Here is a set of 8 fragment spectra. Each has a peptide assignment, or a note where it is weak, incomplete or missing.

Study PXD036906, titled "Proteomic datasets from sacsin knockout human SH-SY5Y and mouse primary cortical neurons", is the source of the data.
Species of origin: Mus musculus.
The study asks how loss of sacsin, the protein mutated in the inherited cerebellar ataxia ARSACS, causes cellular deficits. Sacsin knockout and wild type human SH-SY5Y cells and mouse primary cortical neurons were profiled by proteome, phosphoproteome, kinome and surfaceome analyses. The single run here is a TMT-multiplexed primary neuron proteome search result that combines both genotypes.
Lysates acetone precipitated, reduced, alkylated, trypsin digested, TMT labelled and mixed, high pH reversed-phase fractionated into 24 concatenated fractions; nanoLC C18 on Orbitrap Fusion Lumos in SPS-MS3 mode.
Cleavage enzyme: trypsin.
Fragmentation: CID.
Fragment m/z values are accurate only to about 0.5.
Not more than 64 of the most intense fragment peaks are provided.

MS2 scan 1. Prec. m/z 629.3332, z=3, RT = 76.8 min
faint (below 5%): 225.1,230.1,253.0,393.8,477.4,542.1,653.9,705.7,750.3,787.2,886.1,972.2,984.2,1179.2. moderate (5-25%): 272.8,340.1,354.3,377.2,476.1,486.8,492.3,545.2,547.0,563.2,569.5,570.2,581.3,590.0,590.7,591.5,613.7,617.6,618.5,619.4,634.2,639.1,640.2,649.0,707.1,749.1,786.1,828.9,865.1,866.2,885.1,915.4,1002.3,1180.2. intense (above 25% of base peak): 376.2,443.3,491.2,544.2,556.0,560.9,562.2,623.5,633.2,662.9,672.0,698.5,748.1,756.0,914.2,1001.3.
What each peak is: 376.2 [y1 +K(tmt)] | 491.2 [y2 +D] | 562.2 [y3 +A] | 633.2 [y4 +A] | 748.1 [y5 +D] | 885.1 [y6 +H] | 443.3 [y6^2] | 972.2 [y7 +S] | 486.8 [y7^2] | 705.7 [y10^2 +YFQ] | 476.1 [b2 +(tmt)-FV] | 639.1 [b3 +Y] | 786.1 [b4 +F] | 914.2 [b5 +Q] | 1001.3 [b6 +S] | 570.2 [b7^2 +H] | 662.9 [b9^2 +DA] | 698.5 [b10^2 +A] | 756.0 [b11^2 +D] | 618.5 [b8-18^2 or b8-17^2] | 623.5 [precursor-18^3] | 377.2 [y1 isotope] | 492.3 [y2 isotope] | 563.2 [y3 isotope] | 634.2 [y4 isotope] | 749.1 [y5 isotope] | 787.2 [b4 isotope] | 1002.3 [b6 isotope]
Putative IDs: {"(tmt)-FVYFQSHDAADK(tmt)": "99%"}
Mods: a TMT 6/10/11-plex tag on the N-terminus and a TMT 6/10/11-plex tag on K12
Error: +0.1 ppm
Species: Mus musculus
Observed mass: 1884.978 Da

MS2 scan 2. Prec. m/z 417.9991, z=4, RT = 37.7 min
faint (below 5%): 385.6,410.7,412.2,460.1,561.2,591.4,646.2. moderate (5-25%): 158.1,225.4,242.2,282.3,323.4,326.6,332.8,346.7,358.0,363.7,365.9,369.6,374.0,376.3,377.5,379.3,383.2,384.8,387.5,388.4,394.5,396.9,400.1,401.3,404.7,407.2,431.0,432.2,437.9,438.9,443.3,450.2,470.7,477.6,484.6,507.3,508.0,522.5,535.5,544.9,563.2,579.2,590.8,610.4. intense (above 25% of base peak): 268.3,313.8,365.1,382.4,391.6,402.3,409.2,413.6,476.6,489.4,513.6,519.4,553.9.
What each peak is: 376.3 [y1 +K(tmt)] | 489.4 [y2 +L] | 313.8 [y3^2 +H] | 382.4 [y4^2 +H] | 438.9 [y5^2 +I] | 553.9 [y7^2 +ET] | 610.4 [y8^2 +L] | 476.6 [y10^3 +HA] | 519.4 [y11^3 +Q] | 242.2 [b2 +IQ] | 379.3 [b3 +H] | 450.2 [b4 +A] | 563.2 [b5 +L] | 346.7 [b6^2 +E] | 522.5 [b9^2 +TIH] | 590.8 [b10^2 +H] | 388.4 [b7-18^2 or b10-18^3] | 413.6 [precursor-18^4] | 377.5 [y1 isotope]
Putative IDs: {"IQHALETIHHLK(tmt)": "99%"}
Mods: a TMT 6/10/11-plex tag on K12
Error: -0.1 ppm
Species: Mus musculus
Observed mass: 1667.967 Da

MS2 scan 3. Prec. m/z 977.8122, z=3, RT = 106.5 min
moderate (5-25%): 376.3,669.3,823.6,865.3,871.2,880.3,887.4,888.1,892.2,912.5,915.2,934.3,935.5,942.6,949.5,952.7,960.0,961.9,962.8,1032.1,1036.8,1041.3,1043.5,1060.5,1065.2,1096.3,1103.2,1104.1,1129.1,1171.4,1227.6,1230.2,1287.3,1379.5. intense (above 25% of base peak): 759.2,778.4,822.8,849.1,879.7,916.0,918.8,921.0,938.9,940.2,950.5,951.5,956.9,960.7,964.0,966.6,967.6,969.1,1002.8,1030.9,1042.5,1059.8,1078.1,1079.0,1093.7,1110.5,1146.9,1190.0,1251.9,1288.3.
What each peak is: 669.3 [y4] | 1287.3 [y11] | 880.3 [b15^2] | 916.0 [b16^2 +A] | 1379.5 [b23^2] | 871.2 [b15-18^2]
Putative IDs: {"(tmt)-VIEINPYLLGTMAGGAADC(cam)SFW(diox)ER": "35%"}
Observed mass: 2930.415 Da

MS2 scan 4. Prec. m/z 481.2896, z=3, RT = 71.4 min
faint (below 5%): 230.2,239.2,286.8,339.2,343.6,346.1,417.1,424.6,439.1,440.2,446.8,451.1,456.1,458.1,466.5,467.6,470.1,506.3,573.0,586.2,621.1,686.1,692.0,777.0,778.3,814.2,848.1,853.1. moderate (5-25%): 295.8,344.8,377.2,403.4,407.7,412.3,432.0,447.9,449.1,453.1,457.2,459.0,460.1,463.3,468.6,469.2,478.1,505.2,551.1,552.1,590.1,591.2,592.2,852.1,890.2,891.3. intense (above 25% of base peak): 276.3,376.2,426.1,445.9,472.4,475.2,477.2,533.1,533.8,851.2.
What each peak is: 376.2 [y1 +K(tmt)] | 477.2 [y2 +T] | 590.1 [y3 +I] | 591.2 [b3 +(tmt)-DFV] | 851.2 [b5 +PY] | 533.1 [b7^2 +IT] | 460.1 [y2-17] | 344.8 [b4^2 or b1] | 426.1 [b5^2 or y5^2] | 478.1 [y2 isotope] | 592.2 [b3 isotope] | 852.1 [b5 isotope]
Putative IDs: {"(tmt)-DFVPYITK(tmt) with an M+1 precursor": "99%"}
Mods: a TMT 6/10/11-plex tag on the N-terminus and a TMT 6/10/11-plex tag on K8
Species: Mus musculus
Observed mass: 1440.847 Da (M+1 peak)

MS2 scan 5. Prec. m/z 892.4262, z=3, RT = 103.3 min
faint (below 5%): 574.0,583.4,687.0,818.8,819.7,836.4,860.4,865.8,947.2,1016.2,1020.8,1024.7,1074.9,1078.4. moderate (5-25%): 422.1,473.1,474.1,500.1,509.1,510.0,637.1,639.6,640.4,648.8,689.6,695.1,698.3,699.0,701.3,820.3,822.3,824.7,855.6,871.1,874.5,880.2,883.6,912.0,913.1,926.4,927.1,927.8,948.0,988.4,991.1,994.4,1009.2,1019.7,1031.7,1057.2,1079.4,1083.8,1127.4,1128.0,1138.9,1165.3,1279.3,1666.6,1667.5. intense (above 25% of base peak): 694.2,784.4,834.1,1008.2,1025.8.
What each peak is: 422.1 [y3 +C(cam)SR] | 509.1 [y4 +S] | 637.1 [y5 +Q] | 694.2 [y6 +G] | 822.3 [y7 +Q] | 1008.2 [y8 +W] | 640.4 [y11^2 +DGV] | 701.3 [b4] | 1078.4 [b7 +TEF] | 1165.3 [b8 +S] | 698.3 [b10^2 +MV] | 1666.6 [b13 +DGV] | 834.1 [b13^2] | 927.1 [b14^2 +W] | 991.1 [b15^2 +Q] | 1019.7 [b16^2 +G] | 1083.8 [b17^2 +Q] | 1127.4 [b18^2 +S] | 927.8 [y16-18^2] | 824.7 [b13-18^2] | 784.4 [b5-18 or b12^2] | 510.0 [y4 isotope] | 695.1 [y6 isotope] | 1009.2 [y8 isotope]
Putative IDs: {"(tmt)-IMNLTEFSMVDGVWQGQSC(cam)SR with an M+1 precursor": "99%"}
Mods: a TMT 6/10/11-plex tag on the N-terminus and carbamidomethylation on C19
Species: Mus musculus
Observed mass: 2674.257 Da (M+1 peak)

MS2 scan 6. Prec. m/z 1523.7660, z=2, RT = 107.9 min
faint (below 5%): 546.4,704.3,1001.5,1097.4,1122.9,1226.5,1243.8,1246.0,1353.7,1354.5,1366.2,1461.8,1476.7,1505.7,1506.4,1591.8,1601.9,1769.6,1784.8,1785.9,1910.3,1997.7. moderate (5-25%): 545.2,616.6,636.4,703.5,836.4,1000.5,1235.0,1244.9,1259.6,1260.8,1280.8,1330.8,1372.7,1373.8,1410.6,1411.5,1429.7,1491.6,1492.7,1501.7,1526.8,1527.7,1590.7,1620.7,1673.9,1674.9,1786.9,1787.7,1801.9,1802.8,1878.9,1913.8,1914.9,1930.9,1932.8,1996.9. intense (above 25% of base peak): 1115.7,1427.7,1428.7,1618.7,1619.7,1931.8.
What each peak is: 636.4 [y6] | 836.4 [y8 +AE] | 1259.6 [y12] | 1330.8 [y13 +A] | 1427.7 [y14 +P] | 1526.8 [y15 +V] | 1673.9 [y16 +F] | 1801.9 [y17 +Q] | 1930.9 [y18 +E] | 545.2 [b3 +(tmt)-LSD] | 616.6 [b4 +A] | 703.5 [b5 +S] | 1000.5 [b8 +PAE] | 1115.7 [b9 +D] | 1244.9 [b10 +E] | 1372.7 [b11 +Q] | 1618.7 [b13 +FV] | 1786.9 [b15 +PA] | 1996.9 [b17 +PL] | 1410.6 [y14-17] | 1784.8 [y17-17] | 1097.4 [b9-18] | 1226.5 [b10-18] | 1501.7 [b12-18] | 1601.9 [b13-17] | 1491.6 [a12] | 1590.7 [a13] | 546.4 [b3 isotope] | 1001.5 [b8 isotope] | 1246.0 [b10 isotope] | 1411.5 [y14-17 isotope] | 1428.7 [y14 isotope] | 1527.7 [y15 isotope] | 1619.7 [b13 isotope] | 1674.9 [y16 isotope] | 1785.9 [y17-17 isotope] | 1787.7 [b15 isotope] | 1802.8 [y17 isotope] | 1997.7 [b17 isotope]
Putative IDs: {"(tmt)-LSDASPAEDEQFVPAPLNVAETSSSVR with an M+1 precursor": "99%"}
Mods: a TMT 6/10/11-plex tag on the N-terminus
Species: Mus musculus
Observed mass: 3045.517 Da (M+1 peak)

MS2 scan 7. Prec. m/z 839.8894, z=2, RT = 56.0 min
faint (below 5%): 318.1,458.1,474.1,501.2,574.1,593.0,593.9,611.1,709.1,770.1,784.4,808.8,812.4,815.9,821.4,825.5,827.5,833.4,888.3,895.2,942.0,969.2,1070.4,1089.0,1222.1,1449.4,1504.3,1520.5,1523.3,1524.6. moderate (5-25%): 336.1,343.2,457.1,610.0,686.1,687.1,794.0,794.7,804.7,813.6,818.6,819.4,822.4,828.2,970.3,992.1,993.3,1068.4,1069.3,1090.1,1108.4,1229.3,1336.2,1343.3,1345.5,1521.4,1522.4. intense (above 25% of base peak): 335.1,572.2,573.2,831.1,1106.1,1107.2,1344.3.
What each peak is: 335.1 [y2 +C(cam)R] | 610.0 [y4 +C(cam)D] | 709.1 [y5 +V] | 895.2 [y6 +W] | 992.1 [y7 +P] | 1106.1 [y8 +N] | 343.2 [b1 +(tmt)-L] | 457.1 [b2 +N] | 572.2 [b3 +D] | 686.1 [b4 +N] | 969.2 [b6 +PW] | 1068.4 [b7 +V] | 1343.3 [b9 +C(cam)D] | 593.0 [y4-17] | 831.1 [precursor-17^2] | 458.1 [b2 isotope] | 573.2 [b3 isotope]
Putative IDs: {"(tmt)-LNDNPWVC(cam)DC(cam)R with an M+1 precursor": "65%", "(tmt)-LNDN(deam)PWVC(cam)DC(cam)R": "25%", "(tmt)-LN(deam)DNPWVC(cam)DC(cam)R": "10%"}
A deamidated peptide is hard to tell from a heavier isotope of the unmodified one.
Species: Mus musculus
Observed mass: 1677.764 Da (M+1 peak)

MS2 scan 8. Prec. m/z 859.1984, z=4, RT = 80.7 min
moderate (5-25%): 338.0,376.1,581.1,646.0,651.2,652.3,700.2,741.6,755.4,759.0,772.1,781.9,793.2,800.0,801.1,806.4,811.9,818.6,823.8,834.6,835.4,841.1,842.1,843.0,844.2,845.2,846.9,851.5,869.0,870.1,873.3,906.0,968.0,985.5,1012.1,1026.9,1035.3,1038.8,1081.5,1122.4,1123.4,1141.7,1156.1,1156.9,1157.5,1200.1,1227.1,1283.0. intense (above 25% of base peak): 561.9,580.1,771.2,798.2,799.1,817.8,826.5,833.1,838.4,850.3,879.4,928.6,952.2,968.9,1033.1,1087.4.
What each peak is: 338.0 [y2 +YR] | 580.1 [y4 +NQ] | 651.2 [y5 +A] | 798.2 [y6 +F] | 1156.1 [y18^2] | 771.2 [y18^3] | 835.4 [b7] | 1035.3 [b9 +AE] | 1122.4 [b10 +S] | 968.9 [b15^2] | 1283.0 [b21^2] | 581.1 [y4 isotope] | 1123.4 [b10 isotope]
Putative IDs: {"(tmt)-TGSSSSVAESPETEK(tmt)PTFLGLAFANQYR with an M+1 precursor": "80%"}
Observed mass: 3432.764 Da (M+1 peak)